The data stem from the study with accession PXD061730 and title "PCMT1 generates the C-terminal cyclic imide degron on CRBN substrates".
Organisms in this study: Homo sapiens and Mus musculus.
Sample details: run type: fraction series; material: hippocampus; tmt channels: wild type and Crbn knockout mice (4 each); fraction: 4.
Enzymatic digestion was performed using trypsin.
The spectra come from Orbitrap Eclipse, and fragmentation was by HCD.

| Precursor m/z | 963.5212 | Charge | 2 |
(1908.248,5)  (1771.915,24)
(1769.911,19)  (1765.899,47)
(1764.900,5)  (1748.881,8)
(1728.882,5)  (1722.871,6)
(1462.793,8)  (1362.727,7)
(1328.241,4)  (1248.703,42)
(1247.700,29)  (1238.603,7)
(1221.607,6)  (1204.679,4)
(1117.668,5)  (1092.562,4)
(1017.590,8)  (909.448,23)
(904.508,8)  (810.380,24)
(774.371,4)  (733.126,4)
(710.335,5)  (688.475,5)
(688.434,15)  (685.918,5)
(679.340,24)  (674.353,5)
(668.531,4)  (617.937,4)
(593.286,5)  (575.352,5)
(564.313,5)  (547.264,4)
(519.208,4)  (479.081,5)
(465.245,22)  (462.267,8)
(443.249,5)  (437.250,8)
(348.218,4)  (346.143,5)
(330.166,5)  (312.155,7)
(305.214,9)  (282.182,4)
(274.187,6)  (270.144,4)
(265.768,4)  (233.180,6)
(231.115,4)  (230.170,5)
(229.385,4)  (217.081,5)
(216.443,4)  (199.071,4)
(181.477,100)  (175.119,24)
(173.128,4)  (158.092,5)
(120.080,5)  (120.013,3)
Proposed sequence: (tmtpro)-C(cam)VDMVISELISTVR
Estimated probability: 0.99
Mass error: -0.4 ppm | Explained intensity: 46% | Backbone bonds with an ion: 11 of 13
Annotated peaks:
ion	m/z
y(1)-NH3	158.09
y(1)	175.12
y(2)	274.19
tag ion	305.21
internal ISE-H2O	312.16
internal ISE	330.17
internal VDM	346.14
a(1)	437.25
internal ISEL	443.25
y(4)	462.27
b(1)	465.25
b(2)	564.31
y(5)	575.35
b(3)	679.34
y(6)	688.43
b(4)	810.38
y(8)	904.51
b(5)	909.45
y(9)	1017.59
b(8)	1238.60
y(11)	1247.70
y(11) isotope	1248.70
y(12)	1362.73